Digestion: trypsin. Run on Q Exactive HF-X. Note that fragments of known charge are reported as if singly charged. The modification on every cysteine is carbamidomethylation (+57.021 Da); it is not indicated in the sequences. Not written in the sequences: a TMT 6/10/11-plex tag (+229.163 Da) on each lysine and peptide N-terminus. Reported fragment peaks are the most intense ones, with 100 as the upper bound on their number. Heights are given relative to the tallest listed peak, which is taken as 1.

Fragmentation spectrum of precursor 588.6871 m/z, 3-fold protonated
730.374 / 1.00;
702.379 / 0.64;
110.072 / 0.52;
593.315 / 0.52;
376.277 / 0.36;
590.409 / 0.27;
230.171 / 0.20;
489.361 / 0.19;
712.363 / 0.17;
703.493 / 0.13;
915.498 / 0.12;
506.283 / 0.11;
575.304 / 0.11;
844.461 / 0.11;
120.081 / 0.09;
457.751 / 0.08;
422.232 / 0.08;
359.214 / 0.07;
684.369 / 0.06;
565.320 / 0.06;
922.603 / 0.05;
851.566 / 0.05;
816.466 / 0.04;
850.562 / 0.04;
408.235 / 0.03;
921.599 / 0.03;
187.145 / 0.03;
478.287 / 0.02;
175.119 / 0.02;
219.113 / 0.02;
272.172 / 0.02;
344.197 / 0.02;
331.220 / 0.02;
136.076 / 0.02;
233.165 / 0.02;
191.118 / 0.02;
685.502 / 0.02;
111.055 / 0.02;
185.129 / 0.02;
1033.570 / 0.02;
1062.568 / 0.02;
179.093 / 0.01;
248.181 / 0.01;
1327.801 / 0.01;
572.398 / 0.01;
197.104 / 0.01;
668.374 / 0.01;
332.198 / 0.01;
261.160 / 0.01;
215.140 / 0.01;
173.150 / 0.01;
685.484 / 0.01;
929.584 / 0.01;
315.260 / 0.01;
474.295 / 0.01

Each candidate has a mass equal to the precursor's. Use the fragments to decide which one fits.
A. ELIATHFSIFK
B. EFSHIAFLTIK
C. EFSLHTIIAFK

B = EFSHIAFLTIK.

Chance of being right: 99%
Peak annotations:
ion	m/z
b4	730.374
a4	702.379
H immonium	110.072
b3	593.315
y1	376.277
y3	590.409
intact tag	230.171
y2	489.361
b4-H2O	712.363
y4	703.493
b2	506.283
b3-H2O	575.304
F immonium	120.081
b6^2+	457.751
b5^2+	422.232
b1	359.214
a3	565.320
y5	850.562
y6	921.599
LT-CO internal	187.145
a2	478.287
AF internal	219.113
a1	331.220
FL-CO internal	233.165
AF-CO internal	191.118
IA internal	185.129
y3-H2O	572.398
IAF internal	332.198
FL internal	261.160
LT internal	215.140
y4-H2O	685.484